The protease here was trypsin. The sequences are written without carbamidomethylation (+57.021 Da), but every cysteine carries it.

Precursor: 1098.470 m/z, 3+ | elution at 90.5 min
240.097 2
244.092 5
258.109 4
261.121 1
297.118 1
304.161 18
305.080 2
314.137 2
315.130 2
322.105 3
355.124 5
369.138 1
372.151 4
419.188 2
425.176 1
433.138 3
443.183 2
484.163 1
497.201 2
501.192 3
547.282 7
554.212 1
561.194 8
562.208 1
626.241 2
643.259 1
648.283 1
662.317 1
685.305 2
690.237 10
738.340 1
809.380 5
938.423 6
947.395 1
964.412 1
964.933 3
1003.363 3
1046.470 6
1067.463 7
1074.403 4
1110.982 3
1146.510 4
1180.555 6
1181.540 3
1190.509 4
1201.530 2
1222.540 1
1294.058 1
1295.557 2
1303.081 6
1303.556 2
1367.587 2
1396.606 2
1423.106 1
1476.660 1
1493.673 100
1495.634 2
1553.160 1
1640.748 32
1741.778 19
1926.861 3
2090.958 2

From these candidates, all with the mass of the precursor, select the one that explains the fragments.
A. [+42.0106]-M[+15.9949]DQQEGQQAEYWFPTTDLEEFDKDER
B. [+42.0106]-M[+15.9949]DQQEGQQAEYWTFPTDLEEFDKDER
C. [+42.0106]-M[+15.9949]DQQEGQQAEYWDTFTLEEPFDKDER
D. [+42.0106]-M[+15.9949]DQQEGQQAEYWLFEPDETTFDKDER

B = [+42.0106]-M[+15.9949]DQQEGQQAEYWTFPTDLEEFDKDER. b and y ions that find a matching peak: 20 for A, 22 for B, 14 for C and 14 for D.

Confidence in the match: 99%
Fragment assignments: 304.161 [y2], 419.188 [y3], 547.282 [y4], 662.317 [y5], 809.380 [y6], 938.423 [y7], 1067.463 [y8], 1180.555 [y9], 1295.557 [y10], 648.283 [y10^2], 1396.606 [y11], 1493.673 [y12], 1640.748 [y13], 1741.778 [y14], 2090.958 [y16], 305.080 [b2], 433.138 [b3], 561.194 [b4], 690.237 [b5], 1003.363 [b8], 1074.403 [b9], 1495.634 [b24^2], 1476.660 [y12-17], 738.340 [y12-18^2], 1201.530 [y19-17^2], 1294.058 [y21-17^2], 369.138 [b3-64], 497.201 [b4-64], 626.241 [b5-64], 240.097 [int(QE-18)], 244.092 [int(DQ)], 258.109 [int(QE)], 297.118 [int(QEG-18)], 315.130 [int(QEG)], 372.151 [int(DQQ)], 501.192 [int(DQQE)], 685.305 [int(PTDLEE)]